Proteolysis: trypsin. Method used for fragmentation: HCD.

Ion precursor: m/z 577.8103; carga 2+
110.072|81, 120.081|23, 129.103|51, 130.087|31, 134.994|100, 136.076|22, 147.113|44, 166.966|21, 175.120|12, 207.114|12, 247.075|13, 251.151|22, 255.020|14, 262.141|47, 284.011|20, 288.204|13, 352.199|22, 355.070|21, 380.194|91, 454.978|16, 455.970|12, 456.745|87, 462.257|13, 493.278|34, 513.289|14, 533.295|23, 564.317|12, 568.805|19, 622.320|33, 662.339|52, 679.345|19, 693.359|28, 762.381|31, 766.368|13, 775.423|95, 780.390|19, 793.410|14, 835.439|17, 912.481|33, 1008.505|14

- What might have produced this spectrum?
  #1 (ac)-SLHLEASLDK	0.99

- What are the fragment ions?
  y1 = 147.113, y2 = 262.141, y4 = 462.257, y5 = 533.295, y6 = 662.339, y7 = 775.423, y8 = 912.481, y8^2 = 456.745, y9^2 = 513.289, b3 = 380.194, b4 = 493.278, b5 = 622.320, b6 = 693.359, b7 = 780.390, b9 = 1008.505, y1-H2O = 129.103, y1-NH3 = 130.087, b7-H2O = 762.381, a3 = 352.199, prec-H2O^2 = 568.805, LH internal = 251.151, Imm-H = 110.072

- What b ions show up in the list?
  b3, b4, b5, b6, b7 and b9.

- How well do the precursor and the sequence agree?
  Theory gives m/z 577.8062; the error is then +7.0 ppm.

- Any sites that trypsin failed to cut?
  It has none.

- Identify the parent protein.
  Beta-arrestin-2 (ARRB2, P32121), residues 197 to 206.